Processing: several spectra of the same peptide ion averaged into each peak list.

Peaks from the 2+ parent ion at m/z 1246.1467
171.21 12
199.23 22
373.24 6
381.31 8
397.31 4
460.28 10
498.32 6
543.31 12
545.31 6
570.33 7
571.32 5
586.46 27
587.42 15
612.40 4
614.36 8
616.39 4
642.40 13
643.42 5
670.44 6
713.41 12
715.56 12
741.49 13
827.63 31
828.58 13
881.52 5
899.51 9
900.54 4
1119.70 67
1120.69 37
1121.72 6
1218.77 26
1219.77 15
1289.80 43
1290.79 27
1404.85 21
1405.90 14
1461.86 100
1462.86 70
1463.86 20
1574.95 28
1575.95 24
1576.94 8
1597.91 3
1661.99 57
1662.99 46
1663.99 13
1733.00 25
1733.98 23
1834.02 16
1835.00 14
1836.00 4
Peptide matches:
1. VVLC[+57.0215]DATASLGDAVYELQLAQVR (99%)
PTMs: carbamidomethylation on C4 | Elemental formula: C108H179N29O36S | Explained intensity: 81% | Backbone bonds with an ion: 13 of 22
Peaks accounted for:
171.21 12 a2+
199.23 22 b2+
373.24 6 none
381.31 8 none
397.31 4 none
460.28 10 none
498.32 6 none
543.31 12 none
545.31 6 none
570.33 7 b5-NH3+
571.32 5 none
586.46 27 y5+
587.42 15 b5+
612.40 4 none
614.36 8 none
616.39 4 none
642.40 13 none
643.42 5 none
670.44 6 none
713.41 12 none
715.56 12 none
741.49 13 b7-H2O+
827.63 31 y7+
828.58 13 y7+ isotope
881.52 5 none
899.51 9 b9-H2O+
900.54 4 none
1119.70 67 y9+
1120.69 37 y9+ isotope
1121.72 6 none
1218.77 26 y10+
1219.77 15 y10+ isotope
1289.80 43 y11+
1290.79 27 y11+ isotope
1404.85 21 y12+
1405.90 14 y12+ isotope
1461.86 100 y13+
1462.86 70 y13+ isotope
1463.86 20 none
1574.95 28 y14+
1575.95 24 y14+ isotope
1576.94 8 none
1597.91 3 none
1661.99 57 y15+
1662.99 46 y15+ isotope
1663.99 13 none
1733.00 25 y16+
1733.98 23 y16+ isotope
1834.02 16 y17+
1835.00 14 y17+ isotope
1836.00 4 none

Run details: Sample organism: Zea mays. Fragmentation technique: HCD. Fragment m/z values are accurate only to about 0.5.